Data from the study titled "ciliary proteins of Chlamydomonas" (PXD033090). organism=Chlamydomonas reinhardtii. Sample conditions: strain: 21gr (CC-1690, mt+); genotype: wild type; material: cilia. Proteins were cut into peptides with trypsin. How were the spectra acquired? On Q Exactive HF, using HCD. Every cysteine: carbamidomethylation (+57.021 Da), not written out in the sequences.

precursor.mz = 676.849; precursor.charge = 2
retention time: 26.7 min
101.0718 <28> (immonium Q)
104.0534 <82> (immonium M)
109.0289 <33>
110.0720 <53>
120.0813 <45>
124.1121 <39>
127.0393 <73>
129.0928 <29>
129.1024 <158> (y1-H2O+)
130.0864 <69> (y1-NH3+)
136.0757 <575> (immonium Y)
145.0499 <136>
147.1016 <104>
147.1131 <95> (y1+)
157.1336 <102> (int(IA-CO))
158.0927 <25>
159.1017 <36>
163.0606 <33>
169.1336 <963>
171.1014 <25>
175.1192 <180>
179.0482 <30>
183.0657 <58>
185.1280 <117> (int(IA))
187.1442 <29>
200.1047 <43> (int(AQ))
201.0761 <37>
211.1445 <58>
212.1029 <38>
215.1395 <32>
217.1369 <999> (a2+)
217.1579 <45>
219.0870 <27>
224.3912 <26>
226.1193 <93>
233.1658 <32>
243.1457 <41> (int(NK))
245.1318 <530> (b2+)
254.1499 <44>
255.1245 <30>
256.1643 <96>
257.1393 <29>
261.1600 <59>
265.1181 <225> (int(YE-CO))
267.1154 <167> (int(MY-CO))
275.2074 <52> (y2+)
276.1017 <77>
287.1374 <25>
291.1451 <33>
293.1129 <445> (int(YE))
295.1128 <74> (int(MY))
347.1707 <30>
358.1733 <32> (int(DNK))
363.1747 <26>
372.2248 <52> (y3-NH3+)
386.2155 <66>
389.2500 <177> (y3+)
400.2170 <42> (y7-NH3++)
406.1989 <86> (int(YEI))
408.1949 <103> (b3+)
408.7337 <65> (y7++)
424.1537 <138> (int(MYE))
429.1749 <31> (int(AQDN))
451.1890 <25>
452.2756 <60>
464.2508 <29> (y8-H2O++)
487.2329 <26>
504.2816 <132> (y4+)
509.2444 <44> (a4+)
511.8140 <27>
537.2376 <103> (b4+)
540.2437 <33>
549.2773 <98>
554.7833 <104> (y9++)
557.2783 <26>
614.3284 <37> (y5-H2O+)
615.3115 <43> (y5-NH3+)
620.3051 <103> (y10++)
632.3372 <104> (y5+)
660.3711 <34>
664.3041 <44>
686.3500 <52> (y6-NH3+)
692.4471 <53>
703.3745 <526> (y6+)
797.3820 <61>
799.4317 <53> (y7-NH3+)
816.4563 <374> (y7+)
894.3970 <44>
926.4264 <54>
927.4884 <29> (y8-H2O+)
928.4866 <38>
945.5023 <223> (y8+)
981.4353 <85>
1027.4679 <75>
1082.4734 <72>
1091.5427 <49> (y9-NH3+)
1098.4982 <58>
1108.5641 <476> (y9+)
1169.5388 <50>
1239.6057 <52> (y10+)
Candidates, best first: {"LMYEIAQDNKK": "99%"}
PTMs: none; Bonds covered: 10 of 10; From protein: Dynein regulatory complex subunit 4 (DRC4, Q7XJ96); Location: 267-277